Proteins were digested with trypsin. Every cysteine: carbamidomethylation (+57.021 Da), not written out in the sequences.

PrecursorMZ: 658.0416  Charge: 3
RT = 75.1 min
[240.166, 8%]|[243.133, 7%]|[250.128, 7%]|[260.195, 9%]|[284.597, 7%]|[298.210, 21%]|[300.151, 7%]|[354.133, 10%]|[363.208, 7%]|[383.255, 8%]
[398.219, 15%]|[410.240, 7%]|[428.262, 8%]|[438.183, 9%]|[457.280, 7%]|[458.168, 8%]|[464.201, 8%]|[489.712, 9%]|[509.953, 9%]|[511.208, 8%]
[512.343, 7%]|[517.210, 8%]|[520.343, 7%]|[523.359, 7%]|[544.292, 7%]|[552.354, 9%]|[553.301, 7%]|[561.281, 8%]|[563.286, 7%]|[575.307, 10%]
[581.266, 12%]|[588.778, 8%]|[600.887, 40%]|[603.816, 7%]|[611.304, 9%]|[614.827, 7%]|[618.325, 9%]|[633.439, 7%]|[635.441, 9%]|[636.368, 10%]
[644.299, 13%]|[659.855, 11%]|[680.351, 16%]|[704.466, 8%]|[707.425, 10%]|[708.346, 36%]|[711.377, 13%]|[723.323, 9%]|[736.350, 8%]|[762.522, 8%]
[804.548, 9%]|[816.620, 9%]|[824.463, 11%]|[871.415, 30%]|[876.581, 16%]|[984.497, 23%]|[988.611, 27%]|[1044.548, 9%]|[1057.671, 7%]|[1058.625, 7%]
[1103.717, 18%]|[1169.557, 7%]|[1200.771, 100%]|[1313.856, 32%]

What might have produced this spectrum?
HFIYFYLGQVAILLFK [secure]

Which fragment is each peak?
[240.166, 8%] ?|[243.133, 7%] ?|[250.128, 7%] ?|[260.195, 9%] ?|[284.597, 7%] ?|[298.210, 21%] int AIL|[300.151, 7%] ?|[354.133, 10%] ?|[363.208, 7%] ?|[383.255, 8%] ?
[398.219, 15%] b3|[410.240, 7%] ?|[428.262, 8%] ?|[438.183, 9%] ?|[457.280, 7%] ?|[458.168, 8%] ?|[464.201, 8%] ?|[489.712, 9%] ?|[509.953, 9%] ?|[511.208, 8%] ?
[512.343, 7%] ?|[517.210, 8%] ?|[520.343, 7%] y4|[523.359, 7%] ?|[544.292, 7%] ?|[552.354, 9%] ?|[553.301, 7%] ?|[561.281, 8%] b4|[563.286, 7%] ?|[575.307, 10%] ?
[581.266, 12%] ?|[588.778, 8%] ?|[600.887, 40%] ?|[603.816, 7%] ?|[611.304, 9%] ?|[614.827, 7%] ?|[618.325, 9%] ?|[633.439, 7%] y5|[635.441, 9%] ?|[636.368, 10%] ?
[644.299, 13%] ?|[659.855, 11%] ?|[680.351, 16%] a5|[704.466, 8%] y6|[707.425, 10%] ?|[708.346, 36%] b5|[711.377, 13%] ?|[723.323, 9%] ?|[736.350, 8%] ?|[762.522, 8%] ?
[804.548, 9%] ?|[816.620, 9%] ?|[824.463, 11%] ?|[871.415, 30%] b6|[876.581, 16%] ?|[984.497, 23%] b7|[988.611, 27%] y9|[1044.548, 9%] ?|[1057.671, 7%] ?|[1058.625, 7%] ?
[1103.717, 18%] ?|[1169.557, 7%] b9|[1200.771, 100%] ?|[1313.856, 32%] ?

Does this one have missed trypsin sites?
The peptide contains none.

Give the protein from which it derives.
Dynein light chain 1, cytoplasmic (DYNLL1, P63167), residues 72 to 87; the same sequence is also encoded elsewhere (other genes: 1).

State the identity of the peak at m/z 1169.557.
m/z 1169.557 is b9: the first 9 residues (HFIYFYLGQ), charge 1+.